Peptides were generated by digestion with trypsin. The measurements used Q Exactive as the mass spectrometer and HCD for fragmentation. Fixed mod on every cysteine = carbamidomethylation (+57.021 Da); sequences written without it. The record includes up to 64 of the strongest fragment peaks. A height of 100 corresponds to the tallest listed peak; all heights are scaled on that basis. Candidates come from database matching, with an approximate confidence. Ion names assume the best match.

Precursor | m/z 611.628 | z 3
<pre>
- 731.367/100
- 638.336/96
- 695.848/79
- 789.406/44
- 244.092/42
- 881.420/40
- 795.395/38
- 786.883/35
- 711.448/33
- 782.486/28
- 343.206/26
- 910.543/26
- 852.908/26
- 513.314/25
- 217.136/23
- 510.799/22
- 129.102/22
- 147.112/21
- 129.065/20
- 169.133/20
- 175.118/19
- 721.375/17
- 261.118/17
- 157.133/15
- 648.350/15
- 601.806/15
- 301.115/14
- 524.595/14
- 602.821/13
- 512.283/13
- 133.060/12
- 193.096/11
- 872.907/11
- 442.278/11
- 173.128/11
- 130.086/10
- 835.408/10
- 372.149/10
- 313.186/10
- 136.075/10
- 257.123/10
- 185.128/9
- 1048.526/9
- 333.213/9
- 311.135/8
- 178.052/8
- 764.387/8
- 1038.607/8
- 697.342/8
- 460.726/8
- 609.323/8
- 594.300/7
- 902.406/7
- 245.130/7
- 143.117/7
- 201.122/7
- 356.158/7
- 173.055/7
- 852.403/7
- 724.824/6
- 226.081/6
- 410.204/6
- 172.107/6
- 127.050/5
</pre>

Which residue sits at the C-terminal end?
Lysine (K).

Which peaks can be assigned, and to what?
147.11 (y1+); 333.21 (y3+); 609.32 (y5+); 852.40 (y7+); 1048.53 (y9+); 602.82 (y10++); 638.34 (y11++); 695.85 (y12++); 731.37 (y13++); 795.40 (y14++); 852.91 (y15++); 881.42 (y16++); 129.07 (b2+); 244.09 (b3+); 372.15 (b4+); 129.10 (y1-H2O+); 130.09 (y1-NH3+); 594.30 (y10-NH3++); 786.88 (y14-NH3++); 872.91 (y16-NH3++); 226.08 (b3-H2O+); 173.06 (int(GD)); 301.12 (int(GDQ))

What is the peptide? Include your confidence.
#1 AGDQADARPVNEFESVK: confident
Apparently also in the isolation window: AIQQAVVAVPAR (2+, m/z 611.87): 175.12 (y1+); 185.13 (b2+); 313.19 (b3+); 343.21 (y3+); 442.28 (y4+); 512.28 (b5+); 513.31 (y5+); 711.45 (y7+); 782.49 (y8+); 910.54 (y9+); 1038.61 (y10+)